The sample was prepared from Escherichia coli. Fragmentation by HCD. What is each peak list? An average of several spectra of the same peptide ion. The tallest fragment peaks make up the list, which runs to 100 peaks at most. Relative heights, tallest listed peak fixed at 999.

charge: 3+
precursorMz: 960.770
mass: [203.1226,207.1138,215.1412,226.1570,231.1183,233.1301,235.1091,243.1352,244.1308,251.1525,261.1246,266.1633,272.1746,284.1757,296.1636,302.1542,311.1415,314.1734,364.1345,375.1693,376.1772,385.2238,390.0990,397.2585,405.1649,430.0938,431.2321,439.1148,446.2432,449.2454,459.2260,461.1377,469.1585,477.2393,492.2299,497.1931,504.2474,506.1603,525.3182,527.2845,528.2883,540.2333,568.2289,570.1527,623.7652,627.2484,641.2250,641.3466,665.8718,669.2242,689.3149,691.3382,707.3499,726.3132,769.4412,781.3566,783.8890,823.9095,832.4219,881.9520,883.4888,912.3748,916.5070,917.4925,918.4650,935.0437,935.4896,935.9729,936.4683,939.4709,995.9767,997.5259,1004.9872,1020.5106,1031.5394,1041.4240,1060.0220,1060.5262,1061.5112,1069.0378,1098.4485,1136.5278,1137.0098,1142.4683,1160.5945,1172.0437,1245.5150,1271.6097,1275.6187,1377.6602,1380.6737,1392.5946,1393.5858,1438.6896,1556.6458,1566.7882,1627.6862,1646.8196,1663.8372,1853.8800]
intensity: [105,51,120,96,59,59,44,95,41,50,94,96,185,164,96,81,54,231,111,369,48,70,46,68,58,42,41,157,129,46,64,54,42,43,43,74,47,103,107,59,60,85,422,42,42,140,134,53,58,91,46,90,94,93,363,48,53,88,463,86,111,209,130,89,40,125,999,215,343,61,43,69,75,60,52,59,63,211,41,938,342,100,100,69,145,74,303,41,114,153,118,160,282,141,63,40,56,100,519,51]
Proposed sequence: YC[+57.0215]M[+15.9949]VACPYNVPKYDYNNPFGALHK (almost certain, 99%)
Modifications: carbamidomethylation on C2 and oxidation on M3 | Stretches of unproven order: Y1-C6, Y8-N9, P18-F19, G20-A21, H23-K24
Labelled peaks:
1069.0378,y18++
1663.8372,y14+
832.4219,y14++
375.1693,int(PYN)
769.4412,y7+
1060.5262,y18-NH3++
284.1757,y2+
1160.5945,y10+
1438.6896,y12+
1275.6187,y11+
883.4888,y8+
364.1345,int(CPY)
525.3182,y5+
1646.8196,y14-NH3+
266.1633,y2-H2O+
823.9095,y14-NH3++
881.9520,y15++
302.1542,int(PFG)
385.2238,y7++
997.5259,y9+
397.2585,y3+
1060.0220,y18-H2O++
1020.5106,y17++
783.8890,y13++
781.3566,int(PKYDYN)
376.1772,int(PYN) 13C
504.2474,int(PKYD)
1566.7882,y13+